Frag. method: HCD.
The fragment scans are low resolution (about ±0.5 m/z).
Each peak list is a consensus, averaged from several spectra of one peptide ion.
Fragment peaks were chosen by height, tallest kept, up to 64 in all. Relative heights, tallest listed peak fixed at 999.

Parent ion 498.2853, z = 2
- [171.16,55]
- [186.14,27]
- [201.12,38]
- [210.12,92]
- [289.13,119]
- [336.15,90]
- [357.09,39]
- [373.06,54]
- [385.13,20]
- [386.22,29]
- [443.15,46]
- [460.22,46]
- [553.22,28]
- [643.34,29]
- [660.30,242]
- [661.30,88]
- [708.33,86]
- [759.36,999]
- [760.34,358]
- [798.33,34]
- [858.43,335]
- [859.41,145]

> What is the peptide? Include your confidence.
1) HVVSLGDLR (0.99)

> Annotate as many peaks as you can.
336.15 [b3], 385.13 [y3-H2O], 386.22 [y3-NH3], 443.15 [y4-NH3], 460.22 [y4], 643.34 [y6-NH3], 660.30 [y6], 661.30 [y6 M+1], 708.33 [b7], 759.36 [y7], 760.34 [y7 M+1], 858.43 [y8], 859.41 [y8 M+1]

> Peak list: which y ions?
y4, y6, y7 and y8.

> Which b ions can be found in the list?
b3 and b7.